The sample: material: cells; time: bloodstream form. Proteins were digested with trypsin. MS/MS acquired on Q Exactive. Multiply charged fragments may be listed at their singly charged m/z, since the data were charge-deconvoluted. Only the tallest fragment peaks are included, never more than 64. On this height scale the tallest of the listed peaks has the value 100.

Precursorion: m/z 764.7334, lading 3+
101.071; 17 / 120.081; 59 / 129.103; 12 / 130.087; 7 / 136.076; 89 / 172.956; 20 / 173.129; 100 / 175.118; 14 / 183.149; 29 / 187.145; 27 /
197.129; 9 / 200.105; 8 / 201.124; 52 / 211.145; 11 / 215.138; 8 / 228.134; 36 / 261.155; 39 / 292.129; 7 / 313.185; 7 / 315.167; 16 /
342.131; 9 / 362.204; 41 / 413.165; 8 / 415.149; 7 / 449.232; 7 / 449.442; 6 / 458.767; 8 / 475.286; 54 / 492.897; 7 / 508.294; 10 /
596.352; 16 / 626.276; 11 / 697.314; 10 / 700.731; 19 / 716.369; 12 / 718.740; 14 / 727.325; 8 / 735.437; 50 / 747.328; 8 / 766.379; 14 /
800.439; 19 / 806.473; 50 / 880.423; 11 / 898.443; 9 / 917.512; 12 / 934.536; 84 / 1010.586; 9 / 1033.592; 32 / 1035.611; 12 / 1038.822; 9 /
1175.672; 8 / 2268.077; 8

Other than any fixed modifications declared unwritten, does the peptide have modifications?
Nope.

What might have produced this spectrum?
SINPDEAVAYGAAVQAFILTGGK - 99%

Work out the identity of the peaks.
immonium Q: 101.071
immonium F: 120.081
y_1-H2O: 129.103
y_1-NH3: 130.087
immonium Y: 136.076
a_2: 173.129
internal LT-CO: 187.145
internal LT-H2O: 197.129
internal QA: 200.105
b_2: 201.124
internal LT: 215.138
internal IN: 228.134
y_3: 261.155
internal AYG: 292.129
b_3: 315.167
internal PDE: 342.131
y_4: 362.204
internal PDEA: 413.165
y_9-H2O²⁺: 458.767
y_5: 475.286
y_10-H2O²⁺: 508.294
b_7: 727.325
y_7: 735.437
y_8: 806.473
y_9-NH3: 917.512
y_9: 934.536
y_10: 1033.592
y_12: 1175.672

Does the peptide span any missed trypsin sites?
None present.

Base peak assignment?
m/z 173.129 = a_2; the first 2 residues (SI), charge 1+, minus CO.

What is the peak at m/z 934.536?
The ion y_9 gives the peak at m/z 934.536; it corresponds to the last 9 residues (QAFILTGGK), charge 1+.